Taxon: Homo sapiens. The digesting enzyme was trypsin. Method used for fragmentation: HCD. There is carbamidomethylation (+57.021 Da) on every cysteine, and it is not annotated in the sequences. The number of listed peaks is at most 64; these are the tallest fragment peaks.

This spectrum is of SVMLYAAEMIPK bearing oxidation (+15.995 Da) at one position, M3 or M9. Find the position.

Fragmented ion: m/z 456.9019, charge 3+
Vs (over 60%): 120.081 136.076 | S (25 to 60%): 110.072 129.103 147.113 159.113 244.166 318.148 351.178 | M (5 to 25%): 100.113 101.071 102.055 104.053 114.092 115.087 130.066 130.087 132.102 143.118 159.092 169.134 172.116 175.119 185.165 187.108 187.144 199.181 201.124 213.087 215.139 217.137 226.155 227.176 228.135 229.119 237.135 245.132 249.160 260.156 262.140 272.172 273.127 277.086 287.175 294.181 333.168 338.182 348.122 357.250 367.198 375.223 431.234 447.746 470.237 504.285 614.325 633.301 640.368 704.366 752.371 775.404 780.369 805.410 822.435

M9 is the modified position, so the peptide reads SVMLYAAEM(ox)IPK. A fit to b3 at 318.148, y4 at 504.285 and y6 at 704.366 is obtained with M9 and not with M3.

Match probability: 99%
Ion assignments: {"147.113": "y1", "244.166": "y2", "357.250": "y3", "504.285": "y4", "704.366": "y6", "775.404": "y7", "187.108": "b2", "318.148": "b3", "431.234": "b4", "129.103": "y1-H2O", "130.087": "y1-NH3", "226.155": "y2-H2O", "640.368": "y6-CH4SO", "159.113": "a2", "348.122": "int. AEM(ox)", "102.055": "imm. E", "104.053": "imm. M", "136.076": "imm. Y"}